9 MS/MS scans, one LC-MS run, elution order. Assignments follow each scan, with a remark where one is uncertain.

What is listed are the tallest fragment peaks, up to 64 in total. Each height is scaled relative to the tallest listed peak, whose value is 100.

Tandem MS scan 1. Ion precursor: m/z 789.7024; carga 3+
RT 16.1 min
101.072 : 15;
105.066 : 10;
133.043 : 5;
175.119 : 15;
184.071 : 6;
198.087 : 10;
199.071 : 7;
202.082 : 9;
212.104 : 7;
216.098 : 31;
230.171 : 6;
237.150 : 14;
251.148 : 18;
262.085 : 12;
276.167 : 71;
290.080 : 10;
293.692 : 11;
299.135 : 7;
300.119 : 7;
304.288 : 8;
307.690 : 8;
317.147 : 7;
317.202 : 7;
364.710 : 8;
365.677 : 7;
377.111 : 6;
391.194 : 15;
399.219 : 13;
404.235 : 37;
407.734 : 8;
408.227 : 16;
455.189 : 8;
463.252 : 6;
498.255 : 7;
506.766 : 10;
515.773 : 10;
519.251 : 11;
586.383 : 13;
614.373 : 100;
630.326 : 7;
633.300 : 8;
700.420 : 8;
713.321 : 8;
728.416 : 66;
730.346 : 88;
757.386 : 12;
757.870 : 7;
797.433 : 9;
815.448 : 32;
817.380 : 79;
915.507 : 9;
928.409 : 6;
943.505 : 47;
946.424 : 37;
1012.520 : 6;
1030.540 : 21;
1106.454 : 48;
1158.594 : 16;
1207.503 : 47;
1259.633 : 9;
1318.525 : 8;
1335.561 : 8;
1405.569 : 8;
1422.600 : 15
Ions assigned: 614.37: b4 | 730.35: y6 | 817.38: y7 | 276.17: y2 | 728.42: b5 | 1106.45: y9 | 1207.50: y10 | 943.51: b7 | 946.42: y8 | 404.24: b2 | 815.45: b6 | 216.10: internal SQ | 1030.54: b8 | 1158.59: b9 | 1422.60: y12 | 101.07: immonium Q | 175.12: y1 | 391.19: y3 | 262.09: internal TC(+57.02) | 519.25: y4 | 198.09: internal SQ-H2O | 290.08: internal C(+57.02)E | 202.08: internal NS | 915.51: a7 | 1259.63: b10 | 797.43: b6-H2O | 1335.56: y11 | 1405.57: y12-NH3 | 1318.53: y11-NH3 | 633.30: y5 | 713.32: y6-NH3 | 700.42: a5 | 455.19: internal PNQD | 212.10: internal PN | 317.15: internal SQT | 365.68: y6++ | 317.20: b1 | 299.14: internal SPN | 928.41: y8-H2O | 377.11: internal C(+57.02)ES | 230.17: tag ion | 1012.52: b8-H2O | 184.07: internal NS-H2O | 133.04: immonium C(cam)
Possible sequences:
- (+229.16)-SSPINSQSQTC(+57.02)ESPNQDTR at M+2 - 99%
Modifications: a TMT 6/10/11-plex tag on the N-terminus and carbamidomethylation on C11; Calculated monoisotopic mass: 2364.0815 Da; Backbone bonds with an ion: 17 of 18; Observed mass: 2366.085 Da (M+2 peak)

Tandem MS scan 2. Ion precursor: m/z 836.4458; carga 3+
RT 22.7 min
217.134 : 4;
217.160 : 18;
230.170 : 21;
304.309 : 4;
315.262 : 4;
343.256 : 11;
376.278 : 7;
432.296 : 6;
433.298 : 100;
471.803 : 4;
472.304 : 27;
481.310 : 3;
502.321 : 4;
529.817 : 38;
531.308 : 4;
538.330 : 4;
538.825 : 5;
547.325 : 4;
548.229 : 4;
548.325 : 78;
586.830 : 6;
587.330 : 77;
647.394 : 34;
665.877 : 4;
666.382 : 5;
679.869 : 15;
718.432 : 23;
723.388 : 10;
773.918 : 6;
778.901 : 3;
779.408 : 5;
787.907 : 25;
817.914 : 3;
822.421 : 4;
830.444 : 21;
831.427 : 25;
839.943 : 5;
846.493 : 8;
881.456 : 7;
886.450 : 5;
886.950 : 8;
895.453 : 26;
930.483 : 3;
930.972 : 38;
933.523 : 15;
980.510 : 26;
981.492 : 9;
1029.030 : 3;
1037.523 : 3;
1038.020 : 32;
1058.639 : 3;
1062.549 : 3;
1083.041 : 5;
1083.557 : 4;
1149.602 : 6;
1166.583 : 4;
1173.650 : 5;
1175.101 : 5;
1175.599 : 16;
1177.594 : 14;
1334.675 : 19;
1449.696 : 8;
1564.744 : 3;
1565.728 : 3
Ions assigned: 433.30: y2 | 548.33: y3 | 587.33: b6++ | 529.82: b5++ | 930.97: b13++ | 647.39: y4 | 1038.02: b15++ | 472.30: b4++ | 895.45: b12++ | 980.51: b14++ | 787.91: b10++ | 831.43: b11++ | 718.43: y5 | 230.17: tag ion | 830.44: precursor-H2O+++ | 1334.68: y11 | 679.87: b8++ | 933.52: y7 | 343.26: b1 | 723.39: b9++ | 886.95: b12-NH3++ | 1449.70: y12 | 846.49: y6 | 376.28: y1 | 1149.60: y9 | 1083.04: y16++ | 1173.65: b6 | 886.45: b12-H2O++ | 779.41: b10-H2O++ 13C | 315.26: a1 | 822.42: b11-H2O++ | 1564.74: y13 | 1058.64: b5 | 778.90: b10-H2O++
Possible sequences:
- (+229.16)-IQK(+229.16)DDDGQSESQAVN(+0.98)GK(+229.16) - 99%
Modifications: a TMT 6/10/11-plex tag on the N-terminus, a TMT 6/10/11-plex tag on K3, deamidation on N15 and a TMT 6/10/11-plex tag on K17; Calculated monoisotopic mass: 2506.3120 Da; Mass error: +1.4 ppm; Backbone bonds with an ion: 13 of 16; Observed mass: 2506.316 Da

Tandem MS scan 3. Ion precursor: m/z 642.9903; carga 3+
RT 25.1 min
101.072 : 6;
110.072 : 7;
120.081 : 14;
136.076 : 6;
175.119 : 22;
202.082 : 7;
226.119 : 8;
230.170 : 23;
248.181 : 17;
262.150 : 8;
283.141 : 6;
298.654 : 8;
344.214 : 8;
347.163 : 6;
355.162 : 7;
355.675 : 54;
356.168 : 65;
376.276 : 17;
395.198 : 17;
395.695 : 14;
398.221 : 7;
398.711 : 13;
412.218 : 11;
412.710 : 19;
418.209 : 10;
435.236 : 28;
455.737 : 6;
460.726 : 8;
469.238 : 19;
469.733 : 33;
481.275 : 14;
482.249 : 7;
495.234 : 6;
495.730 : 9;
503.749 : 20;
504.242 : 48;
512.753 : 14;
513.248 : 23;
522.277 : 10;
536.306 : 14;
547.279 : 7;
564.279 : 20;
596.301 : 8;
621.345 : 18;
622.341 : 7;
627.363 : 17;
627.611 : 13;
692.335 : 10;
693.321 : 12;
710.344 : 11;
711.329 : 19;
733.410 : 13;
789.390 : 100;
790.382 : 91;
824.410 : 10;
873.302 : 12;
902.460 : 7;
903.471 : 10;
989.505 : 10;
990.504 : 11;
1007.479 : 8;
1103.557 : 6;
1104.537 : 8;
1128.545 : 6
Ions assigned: 789.39: y6 | 356.17: b4++ | 504.24: b7-H2O++ | 469.73: b6++ | 435.24: y3 | 230.17: tag ion | 513.25: b7++ | 175.12: y1 | 564.28: y4 | 711.33: b4 | 412.71: b5++ | 395.20: y6++ | 481.28: b2 | 693.32: b4-H2O | 990.50: y8 13C | 412.22: internal NSLP | 989.51: y8 | 418.21: y3-NH3 | 692.34: y5 | 824.41: b5 | 1007.48: b7-H2O | 298.65: b3++ | 596.30: b3 | 226.12: internal PQ | 460.73: b6-H2O++ | 344.21: b1 | 110.07: immonium H | 355.16: internal PQE | 202.08: internal NS | 101.07: immonium Q | 347.16: b4-H2O++ | 136.08: immonium Y | 1103.56: y9
Possible sequences:
- (+229.16)-NHN(+0.98)DLNSLPQEPYR - 98%
Modifications: a TMT 6/10/11-plex tag on the N-terminus and deamidation on N3; Calculated monoisotopic mass: 1925.9434 Da; Mass error: +2.9 ppm; Backbone bonds with an ion: 12 of 13; Observed mass: 1925.949 Da

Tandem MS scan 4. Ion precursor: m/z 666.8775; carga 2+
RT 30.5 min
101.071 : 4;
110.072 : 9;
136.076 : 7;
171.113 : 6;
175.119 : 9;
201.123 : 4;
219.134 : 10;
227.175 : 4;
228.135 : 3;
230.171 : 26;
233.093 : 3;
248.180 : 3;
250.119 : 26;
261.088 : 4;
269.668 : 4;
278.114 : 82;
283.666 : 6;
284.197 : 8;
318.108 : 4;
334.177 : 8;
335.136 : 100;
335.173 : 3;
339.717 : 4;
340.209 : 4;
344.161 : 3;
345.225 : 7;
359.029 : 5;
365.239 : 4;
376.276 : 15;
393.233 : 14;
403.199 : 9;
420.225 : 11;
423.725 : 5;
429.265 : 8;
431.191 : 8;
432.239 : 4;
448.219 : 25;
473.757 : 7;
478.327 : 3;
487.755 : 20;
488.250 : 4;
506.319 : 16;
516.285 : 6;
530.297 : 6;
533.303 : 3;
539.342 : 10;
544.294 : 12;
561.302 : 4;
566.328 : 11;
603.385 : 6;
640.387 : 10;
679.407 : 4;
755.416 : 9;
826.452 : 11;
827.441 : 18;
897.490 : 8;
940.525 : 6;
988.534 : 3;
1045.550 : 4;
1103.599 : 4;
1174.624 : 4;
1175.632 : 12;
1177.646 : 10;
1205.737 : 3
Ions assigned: 230.17: tag ion | 827.44: y8 | 506.32: b2 | 393.23: b1 | 175.12: y1 | 345.23: y3 | 136.08: immonium Y | 940.53: y9 | 1045.55: b8 | 365.24: a1 | 101.07: immonium Q | 988.53: b7 | 478.33: a2
Possible sequences:
- (+229.16)-YLPGQAEGIR - 65%
Observed mass: 1331.740 Da

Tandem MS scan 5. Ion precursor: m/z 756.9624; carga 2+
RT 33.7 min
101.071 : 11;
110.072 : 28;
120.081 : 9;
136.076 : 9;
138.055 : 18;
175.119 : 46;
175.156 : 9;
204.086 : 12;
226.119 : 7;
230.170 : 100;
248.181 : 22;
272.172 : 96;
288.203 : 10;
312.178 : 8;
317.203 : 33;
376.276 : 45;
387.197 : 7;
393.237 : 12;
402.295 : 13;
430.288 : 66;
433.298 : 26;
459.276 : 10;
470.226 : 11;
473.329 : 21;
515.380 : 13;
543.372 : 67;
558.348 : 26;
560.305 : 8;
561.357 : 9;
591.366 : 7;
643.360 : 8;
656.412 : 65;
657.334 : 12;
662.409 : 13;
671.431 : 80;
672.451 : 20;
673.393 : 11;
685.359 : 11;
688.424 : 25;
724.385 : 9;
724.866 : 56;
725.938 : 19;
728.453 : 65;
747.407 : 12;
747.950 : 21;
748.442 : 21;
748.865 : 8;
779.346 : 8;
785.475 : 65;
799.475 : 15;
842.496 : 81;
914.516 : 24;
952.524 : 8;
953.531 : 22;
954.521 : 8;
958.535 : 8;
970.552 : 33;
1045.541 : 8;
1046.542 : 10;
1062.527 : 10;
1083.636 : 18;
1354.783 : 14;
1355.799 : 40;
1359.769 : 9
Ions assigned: 230.17: tag ion | 842.50: y7 | 671.43: b4 | 543.37: b3 | 430.29: b2 | 785.48: y6 | 728.45: b5 | 376.28: y1 | 317.20: b1 | 970.55: y8 | 433.30: y2 | 688.42: y5 | 953.53: y8-NH3 | 748.44: precursor-NH3++ | 747.95: precursor-H2O++ | 1083.64: y9 | 402.30: a2 | 515.38: a3 | 393.24: y6++ | 101.07: immonium Q | 591.37: y4
Possible sequences:
- (+229.16)-SLIQGPPGTGK(+229.16) - 99%
Modifications: a TMT 6/10/11-plex tag on the N-terminus and a TMT 6/10/11-plex tag on K11; Calculated monoisotopic mass: 1511.9077 Da; Mass error: +1.7 ppm; Backbone bonds with an ion: 9 of 10; Observed mass: 1511.910 Da

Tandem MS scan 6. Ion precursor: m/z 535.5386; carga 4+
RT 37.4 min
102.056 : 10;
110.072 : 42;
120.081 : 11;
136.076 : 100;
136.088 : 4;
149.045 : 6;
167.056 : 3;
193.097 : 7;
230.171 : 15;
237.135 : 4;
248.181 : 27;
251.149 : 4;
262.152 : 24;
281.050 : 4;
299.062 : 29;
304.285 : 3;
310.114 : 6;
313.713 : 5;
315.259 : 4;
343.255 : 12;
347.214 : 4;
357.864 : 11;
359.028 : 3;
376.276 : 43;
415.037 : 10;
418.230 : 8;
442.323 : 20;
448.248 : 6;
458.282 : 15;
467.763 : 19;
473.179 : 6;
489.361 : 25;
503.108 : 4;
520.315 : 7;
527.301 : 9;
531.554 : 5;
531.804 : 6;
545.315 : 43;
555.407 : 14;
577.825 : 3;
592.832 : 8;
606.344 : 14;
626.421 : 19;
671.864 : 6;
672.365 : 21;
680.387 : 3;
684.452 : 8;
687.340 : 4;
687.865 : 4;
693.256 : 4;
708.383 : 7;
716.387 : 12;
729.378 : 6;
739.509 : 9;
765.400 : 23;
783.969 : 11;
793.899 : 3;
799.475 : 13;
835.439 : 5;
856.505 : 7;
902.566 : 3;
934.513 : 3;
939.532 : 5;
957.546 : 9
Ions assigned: 136.08: immonium Y | 545.32: b3 | 376.28: y1 | 110.07: immonium H | 489.36: y2 | 765.40: b5 | 626.42: y3 | 458.28: b2 | 230.17: tag ion | 606.34: y8++ | 343.26: b1 | 716.39: y10++ | 739.51: y4 | 527.30: b3-H2O | 520.32: y6++ | 708.38: b4 | 310.11: internal GDH | 473.18: internal YGDH | 313.71: y3++ | 687.87: y9++ | 251.15: internal IH | 315.26: a1 | 347.21: y6+++ | 680.39: a4 | 577.83: y7++ | 902.57: y5
Possible sequences:
- (+229.16)-IN(+0.98)SYGYGDHYIHIK(+229.16) - 99%
Modifications: a TMT 6/10/11-plex tag on the N-terminus, deamidation on N2 and a TMT 6/10/11-plex tag on K14; Calculated monoisotopic mass: 2138.1202 Da; Mass error: +2.4 ppm; Backbone bonds with an ion: 13 of 13; Observed mass: 2138.125 Da

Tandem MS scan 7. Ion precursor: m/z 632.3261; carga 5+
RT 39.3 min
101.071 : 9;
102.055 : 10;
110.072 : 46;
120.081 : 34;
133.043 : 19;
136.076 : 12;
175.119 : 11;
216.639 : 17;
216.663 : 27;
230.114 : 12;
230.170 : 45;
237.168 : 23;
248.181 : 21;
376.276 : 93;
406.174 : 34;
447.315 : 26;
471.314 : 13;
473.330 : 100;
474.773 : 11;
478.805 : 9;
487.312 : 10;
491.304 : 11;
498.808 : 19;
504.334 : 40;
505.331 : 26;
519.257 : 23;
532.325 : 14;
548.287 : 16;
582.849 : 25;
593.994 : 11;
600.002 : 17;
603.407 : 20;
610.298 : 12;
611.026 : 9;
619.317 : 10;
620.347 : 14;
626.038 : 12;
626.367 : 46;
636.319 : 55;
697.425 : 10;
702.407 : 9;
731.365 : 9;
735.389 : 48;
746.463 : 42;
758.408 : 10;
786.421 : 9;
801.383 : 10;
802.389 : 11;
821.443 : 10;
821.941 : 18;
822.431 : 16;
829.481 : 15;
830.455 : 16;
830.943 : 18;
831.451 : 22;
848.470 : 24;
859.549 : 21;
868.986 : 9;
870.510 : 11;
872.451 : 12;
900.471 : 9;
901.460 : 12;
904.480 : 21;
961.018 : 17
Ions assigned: 473.33: y2 | 376.28: y1 | 636.32: b3 | 735.39: b4 | 230.17: tag ion | 848.47: b5 | 237.17: y2++ | 831.45: b5-NH3 | 133.04: immonium C(cam) | 821.94: y11-NH3++ | 830.46: y11++ | 829.48: y5 | 136.08: immonium Y | 102.06: immonium E | 101.07: immonium Q
Possible sequences:
- (+229.16)-YNEVLTQC(+57.02)C(+57.02)TESDK(+229.16)AAC(+57.02)LT(-18.01)PK(+229.16) - 35%
Observed mass: 3156.594 Da

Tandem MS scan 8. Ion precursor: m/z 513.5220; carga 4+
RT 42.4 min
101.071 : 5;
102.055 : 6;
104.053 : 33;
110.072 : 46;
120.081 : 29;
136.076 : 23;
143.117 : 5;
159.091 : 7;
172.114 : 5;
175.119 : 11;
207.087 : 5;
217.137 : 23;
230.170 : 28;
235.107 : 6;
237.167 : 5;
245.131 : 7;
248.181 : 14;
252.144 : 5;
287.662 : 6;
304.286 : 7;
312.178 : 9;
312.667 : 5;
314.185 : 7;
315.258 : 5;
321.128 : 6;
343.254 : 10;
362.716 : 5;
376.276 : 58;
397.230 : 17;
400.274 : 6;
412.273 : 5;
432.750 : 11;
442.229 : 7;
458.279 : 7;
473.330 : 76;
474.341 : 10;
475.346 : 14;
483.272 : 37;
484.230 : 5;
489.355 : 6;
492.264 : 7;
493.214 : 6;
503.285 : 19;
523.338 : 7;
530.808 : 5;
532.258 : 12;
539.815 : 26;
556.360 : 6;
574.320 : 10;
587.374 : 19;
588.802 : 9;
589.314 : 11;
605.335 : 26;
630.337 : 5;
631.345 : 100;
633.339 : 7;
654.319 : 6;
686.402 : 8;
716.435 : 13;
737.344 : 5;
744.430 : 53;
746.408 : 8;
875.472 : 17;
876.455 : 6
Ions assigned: 631.35: b4 | 473.33: y2 | 376.28: y1 | 744.43: b5 | 110.07: immonium H | 483.27: y7-H3PO4++ | 104.05: immonium M | 230.17: tag ion | 605.34: y9-H3PO4++ | 539.82: y8-H3PO4++ | 217.14: internal IM-CO | 503.29: b2 | 587.37: y3 | 397.23: y5-H3PO4++ | 875.47: b6 | 716.44: a5 | 532.26: y7++ | 432.75: y6-H3PO4++ | 574.32: b3 | 343.25: b1 | 588.80: y8++ | 245.13: internal IM | 654.32: y9++ | 362.72: y4++ | 315.26: a1 | 237.17: y2++
Possible sequences:
- (+229.16)-LC(+57.02)AGIMITAS(+79.97)HNPK(+229.16) - 98%
Modifications: a TMT 6/10/11-plex tag on the N-terminus, carbamidomethylation on C2, phosphorylation on S10 and a TMT 6/10/11-plex tag on K14; Calculated monoisotopic mass: 2050.0510 Da; Mass error: +3.8 ppm; Backbone bonds with an ion: 11 of 13; Observed mass: 2050.059 Da

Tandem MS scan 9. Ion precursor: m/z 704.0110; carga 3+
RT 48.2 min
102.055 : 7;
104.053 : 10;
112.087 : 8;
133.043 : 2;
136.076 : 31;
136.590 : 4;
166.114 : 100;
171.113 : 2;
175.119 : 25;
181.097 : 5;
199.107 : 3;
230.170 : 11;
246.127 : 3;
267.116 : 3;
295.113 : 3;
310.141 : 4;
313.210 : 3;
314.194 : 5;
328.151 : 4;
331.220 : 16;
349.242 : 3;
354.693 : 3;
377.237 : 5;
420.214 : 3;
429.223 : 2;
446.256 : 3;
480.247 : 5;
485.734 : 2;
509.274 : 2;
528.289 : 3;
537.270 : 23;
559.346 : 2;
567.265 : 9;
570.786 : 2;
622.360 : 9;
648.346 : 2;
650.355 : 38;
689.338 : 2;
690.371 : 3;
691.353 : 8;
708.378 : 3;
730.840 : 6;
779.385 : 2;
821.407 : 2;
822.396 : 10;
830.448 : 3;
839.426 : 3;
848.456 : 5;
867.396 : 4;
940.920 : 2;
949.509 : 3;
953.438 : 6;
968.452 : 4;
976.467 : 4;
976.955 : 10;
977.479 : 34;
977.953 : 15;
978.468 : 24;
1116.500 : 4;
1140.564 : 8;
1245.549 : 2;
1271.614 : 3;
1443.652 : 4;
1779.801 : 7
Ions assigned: 166.11: y2++ | 650.36: b3 | 136.08: immonium Y | 175.12: y1 | 537.27: b2 | 331.22: y2 | 230.17: tag ion | 822.40: y6-NH3 | 104.05: immonium M | 567.27: y8++ | 622.36: a3 | 691.35: y5-NH3 | 112.09: immonium R-NH3 | 1140.56: b7 | 1779.80: b12 | 102.06: immonium E | 953.44: y7-NH3 | 730.84: y11++ | 314.19: y2-NH3 | 377.24: b1 | 181.10: internal PT-H2O | 848.46: b5 | 328.15: internal PTE | 1443.65: y11-NH3 | 310.14: internal PTE-H2O | 1116.50: y8-NH3 | 867.40: y13++ | 968.45: b13++ | 528.29: y4-NH3 | 708.38: y5 | 349.24: a1 | 839.43: y6 | 830.45: b5-H2O | 313.21: y2-H2O | 690.37: y5-H2O | 267.12: internal YM-CO | 295.11: internal YM | 354.69: y5++ | 420.21: y6++ | 199.11: internal PT | 133.04: immonium C(cam) | 509.27: a2 | 171.11: internal PT-CO | 485.73: y7++ | 821.41: y6-H2O | 429.22: y3-NH3 | 1245.55: y9-NH3
Possible sequences:
- (+229.16)-FC(+57.02)IPTEYMMYVDRR - 99%
Modifications: a TMT 6/10/11-plex tag on the N-terminus and carbamidomethylation on C2; Calculated monoisotopic mass: 2109.0049 Da; Mass error: +3.0 ppm; Backbone bonds with an ion: 10 of 13; Observed mass: 2109.011 Da

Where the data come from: The sample comes from Rattus norvegicus. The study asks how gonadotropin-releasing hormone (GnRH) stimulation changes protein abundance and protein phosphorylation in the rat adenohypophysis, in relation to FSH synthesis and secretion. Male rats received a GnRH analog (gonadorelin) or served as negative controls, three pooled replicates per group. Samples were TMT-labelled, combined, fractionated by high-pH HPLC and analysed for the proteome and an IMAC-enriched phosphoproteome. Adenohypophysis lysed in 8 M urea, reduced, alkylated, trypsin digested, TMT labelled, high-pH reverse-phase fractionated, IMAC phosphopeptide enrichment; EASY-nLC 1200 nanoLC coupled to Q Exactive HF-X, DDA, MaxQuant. Recorded for this sample: material: adenohypophysis; multiplexed conditions: negative control and GnRH (gonadorelin) treated. The enzyme used for digestion was trypsin. Fragmentation type: HCD.